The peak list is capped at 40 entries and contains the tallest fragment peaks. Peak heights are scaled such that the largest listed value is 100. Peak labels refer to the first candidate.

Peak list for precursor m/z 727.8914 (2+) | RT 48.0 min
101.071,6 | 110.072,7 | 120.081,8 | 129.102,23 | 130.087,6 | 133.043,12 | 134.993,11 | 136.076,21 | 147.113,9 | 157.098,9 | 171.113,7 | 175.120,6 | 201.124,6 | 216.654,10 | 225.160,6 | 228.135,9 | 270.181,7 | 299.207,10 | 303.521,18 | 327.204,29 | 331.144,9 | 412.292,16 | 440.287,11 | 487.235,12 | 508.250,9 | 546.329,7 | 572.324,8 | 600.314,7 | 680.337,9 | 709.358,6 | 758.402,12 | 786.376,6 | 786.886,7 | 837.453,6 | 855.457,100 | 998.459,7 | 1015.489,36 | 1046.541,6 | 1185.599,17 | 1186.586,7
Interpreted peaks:
101.071	immonium Q
129.102	a2
130.087	y1-NH3
133.043	immonium C(cam)
147.113	y1
157.098	b2
171.113	int(IG)
201.124	y2-NH3
228.135	int(VQ)
270.181	b3
299.207	a4
327.204	b4
331.144	int(GLC[Carbamidomethyl])
412.292	a5
440.287	b5
508.250	y9^2+
546.329	y5
572.324	a6
600.314	b6
758.402	y7
837.453	y8-H2O
855.457	y8
998.459	y9-NH3
1015.489	y9
1185.599	y11
Shortlist:
  GVIGLC[Carbamidomethyl]PPDVQTAK (near certain)
Molecular formula: C63H107N17O20S | Theoretical neutral mass: 1453.7599 Da | Share of listed intensity explained: 73% | From protein: 5-methylthioadenosine/S-adenosylhomocysteine deaminase (mtaD, A0ABT6TFB0) | Position in protein: 149-162 | Neutral mass: 1453.768 Da | Residues whose order the peaks leave open: G1-V2, P8-D9, V10-A13

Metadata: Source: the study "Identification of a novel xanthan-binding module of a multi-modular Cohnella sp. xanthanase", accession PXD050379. The sample was prepared from Cohnella sp. Sample conditions: strain: 56 VKM B-36720; genome: JAZDQE000000000; material: culture supernatant (secretome); extract: in-gel tryptic digest. Proteolytic enzyme: trypsin. Spectra from Q Exactive HF, fragmentation method HCD.